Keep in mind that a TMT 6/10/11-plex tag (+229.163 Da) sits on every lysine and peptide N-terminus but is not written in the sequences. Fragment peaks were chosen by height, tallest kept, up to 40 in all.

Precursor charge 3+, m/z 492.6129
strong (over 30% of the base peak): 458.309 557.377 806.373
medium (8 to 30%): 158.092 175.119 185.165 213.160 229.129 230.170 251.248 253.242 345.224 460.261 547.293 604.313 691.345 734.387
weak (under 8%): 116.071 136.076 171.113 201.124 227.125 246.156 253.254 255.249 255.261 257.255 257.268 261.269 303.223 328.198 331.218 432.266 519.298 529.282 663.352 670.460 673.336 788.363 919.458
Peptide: TESGSDIVIVAR, probability 0.99
PTMs: only the fixed ones
Mass error: -1.7 ppm
Share of listed intensity explained: 84%
Neutral mass: 1474.817 Da
Residues whose order the peaks leave open: none
Identified fragments:
b6 806.373
y4 458.309
y5 557.377
y1 175.119
y3 345.224
internal IV-CO 185.165
b2 460.261
internal IV 213.160
cleaved tag 230.170
b4 604.313
y2-NH3 229.129
b5 691.345
b3 547.293
y1-NH3 158.092
b1 331.218
b6-H2O 788.363
b5-H2O 673.336
b3-H2O 529.282
a5 663.352
b7 919.458
y2 246.156
a2 432.266
y3-NH3 328.198
y6 670.460
internal VA 171.113
a3 519.298
a1 303.223

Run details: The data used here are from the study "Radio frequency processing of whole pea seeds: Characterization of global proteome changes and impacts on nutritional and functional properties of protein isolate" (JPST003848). The sample was taken from Lathyrus oleraceus subsp. oleraceus. Recorded for this sample: material: seed protein isolate. Digestion of the proteins employed trypsin. Acquired on Q Exactive.